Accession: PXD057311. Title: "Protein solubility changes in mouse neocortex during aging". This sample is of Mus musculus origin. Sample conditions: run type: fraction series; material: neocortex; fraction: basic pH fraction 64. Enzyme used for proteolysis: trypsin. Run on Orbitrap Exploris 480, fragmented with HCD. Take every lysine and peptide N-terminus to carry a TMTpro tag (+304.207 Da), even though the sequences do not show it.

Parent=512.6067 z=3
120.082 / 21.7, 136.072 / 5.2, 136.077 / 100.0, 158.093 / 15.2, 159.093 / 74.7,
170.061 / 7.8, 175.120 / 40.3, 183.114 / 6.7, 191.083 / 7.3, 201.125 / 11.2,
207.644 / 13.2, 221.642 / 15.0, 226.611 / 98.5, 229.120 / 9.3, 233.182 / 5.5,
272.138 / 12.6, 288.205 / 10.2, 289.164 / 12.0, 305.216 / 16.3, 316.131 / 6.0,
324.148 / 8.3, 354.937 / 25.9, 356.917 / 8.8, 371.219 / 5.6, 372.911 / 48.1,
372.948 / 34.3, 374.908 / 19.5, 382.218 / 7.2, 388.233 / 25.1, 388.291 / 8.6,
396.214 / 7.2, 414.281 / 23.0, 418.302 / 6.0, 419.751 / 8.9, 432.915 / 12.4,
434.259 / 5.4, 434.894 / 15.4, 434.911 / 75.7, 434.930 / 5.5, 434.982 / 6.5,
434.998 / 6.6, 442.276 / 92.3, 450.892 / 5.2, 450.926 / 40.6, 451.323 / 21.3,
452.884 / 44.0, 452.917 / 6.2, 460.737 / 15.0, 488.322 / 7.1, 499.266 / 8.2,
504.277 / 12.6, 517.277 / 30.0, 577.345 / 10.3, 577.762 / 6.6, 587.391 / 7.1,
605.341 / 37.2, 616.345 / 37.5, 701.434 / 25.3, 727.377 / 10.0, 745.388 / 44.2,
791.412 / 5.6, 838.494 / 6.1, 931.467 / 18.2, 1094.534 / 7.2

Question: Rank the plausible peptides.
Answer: HYWEVEVGGR, probability 0.99

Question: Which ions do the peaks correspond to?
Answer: y(1)+ at 175.120 | y(3)+ at 289.164 | y(4)+ at 388.233 | y(5)+ at 517.277 | y(6)+ at 616.345 | y(7)+ at 745.388 | y(8)+ at 931.467 | y(9)+ at 1094.534 | b(1)+ at 442.276 | b(1)++ at 221.642 | b(2)+ at 605.341 | b(3)++ at 396.214 | b(4)++ at 460.737 | y(1)-NH3+ at 158.093 | y(3)-NH3+ at 272.138 | y(5)-H2O+ at 499.266 | y(7)-H2O+ at 727.377 | a(1)+ at 414.281 | a(2)+ at 577.345 | internal EV-CO at 201.125 | internal EV at 229.120 | internal WE at 316.131 | immonium Y at 136.077 | immonium W at 159.093 | intact tag at 305.216

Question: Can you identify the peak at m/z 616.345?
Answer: Ion: y(6)+. m/z: 616.345. Corresponds to the last 6 residues (VEVGGR), charge 1+.

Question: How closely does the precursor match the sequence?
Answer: From the calculated m/z, 512.6024, an error of +8.4 ppm follows.

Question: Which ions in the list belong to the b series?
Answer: b1, b2, b3 and b4.

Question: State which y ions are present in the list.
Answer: y1, y3, y4, y5, y6, y7, y8 and y9.